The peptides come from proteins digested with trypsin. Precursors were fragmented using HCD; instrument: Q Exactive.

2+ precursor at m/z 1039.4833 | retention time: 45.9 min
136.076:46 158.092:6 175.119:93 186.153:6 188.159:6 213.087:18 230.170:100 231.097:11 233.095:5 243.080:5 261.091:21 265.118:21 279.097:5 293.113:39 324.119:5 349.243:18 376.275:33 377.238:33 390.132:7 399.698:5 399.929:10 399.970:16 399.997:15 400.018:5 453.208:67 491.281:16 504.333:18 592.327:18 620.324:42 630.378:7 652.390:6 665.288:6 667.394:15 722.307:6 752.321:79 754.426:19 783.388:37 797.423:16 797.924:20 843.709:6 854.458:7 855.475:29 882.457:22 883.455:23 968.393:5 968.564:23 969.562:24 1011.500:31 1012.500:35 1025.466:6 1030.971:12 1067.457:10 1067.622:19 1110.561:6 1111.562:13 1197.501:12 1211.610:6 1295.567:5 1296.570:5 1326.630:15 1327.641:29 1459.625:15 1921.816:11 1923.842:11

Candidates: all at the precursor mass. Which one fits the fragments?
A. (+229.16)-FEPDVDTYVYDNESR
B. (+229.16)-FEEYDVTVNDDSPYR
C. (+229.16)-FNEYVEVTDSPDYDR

Best fit: C
b and y ions matched in the spectrum: 2 for A, 5 for B and 16 for C.

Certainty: high
Peak annotations:
ion	m/z
immonium Y	136.08
y1-NH3	158.09
y1	175.12
int. PD	213.09
intact tag	230.17
int. EY-CO	265.12
int. DY	279.10
int. EY	293.11
a1	349.24
b1	377.24
y3	453.21
b2	491.28
a3	592.33
b3	620.32
y5	665.29
y6	752.32
b4	783.39
a5	854.46
b5	882.46
b5+i	883.46
y8	968.39
b6	1011.50
b6+i	1012.50
p-NH3^2	1030.97
y9	1067.46
b7	1110.56
b8	1211.61
y11	1295.57
y11+i	1296.57
b9	1326.63